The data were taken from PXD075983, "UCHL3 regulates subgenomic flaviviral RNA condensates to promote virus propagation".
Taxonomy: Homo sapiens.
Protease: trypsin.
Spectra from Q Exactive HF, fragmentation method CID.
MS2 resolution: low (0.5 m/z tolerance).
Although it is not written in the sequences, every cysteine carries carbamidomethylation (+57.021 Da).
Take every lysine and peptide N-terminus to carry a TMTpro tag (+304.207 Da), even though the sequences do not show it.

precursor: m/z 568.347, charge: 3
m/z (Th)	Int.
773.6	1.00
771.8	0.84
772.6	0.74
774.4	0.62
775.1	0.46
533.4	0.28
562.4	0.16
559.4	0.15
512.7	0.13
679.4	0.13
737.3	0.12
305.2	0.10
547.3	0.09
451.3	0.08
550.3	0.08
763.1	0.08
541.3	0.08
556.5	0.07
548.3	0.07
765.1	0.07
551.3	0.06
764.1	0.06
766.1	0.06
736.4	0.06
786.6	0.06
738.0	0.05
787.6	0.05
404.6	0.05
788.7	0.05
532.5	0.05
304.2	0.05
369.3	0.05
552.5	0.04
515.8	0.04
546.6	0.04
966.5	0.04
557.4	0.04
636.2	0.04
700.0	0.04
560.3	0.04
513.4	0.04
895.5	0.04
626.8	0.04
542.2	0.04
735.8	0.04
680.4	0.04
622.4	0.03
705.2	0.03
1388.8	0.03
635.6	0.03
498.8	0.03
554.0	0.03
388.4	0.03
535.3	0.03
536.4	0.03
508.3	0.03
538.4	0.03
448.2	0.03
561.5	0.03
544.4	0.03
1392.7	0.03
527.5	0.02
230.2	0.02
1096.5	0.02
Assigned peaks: 451.3 [y1 +K]; 508.3 [y2 +G]; 622.4 [y4 +GG]; 679.4 [y5 +G]; 966.5 [y8 +ASE]; 737.3 [b1 +K]; 369.3 [b1 2+]; 512.7 [b4 2+ +ASE]; 541.3 [b5 2+ +G]; 626.8 [b8 2+ +GGG]; 547.3 [y3-H2O]; 562.4 [p-H2O 3+]; 680.4 [y5 13C]
Plausible peptides:
1) KASEGGGGK | highly likely
Elemental formula: C55[13C]21H130N14[15N]6O22
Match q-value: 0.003
Observed mass: 1702.019 Da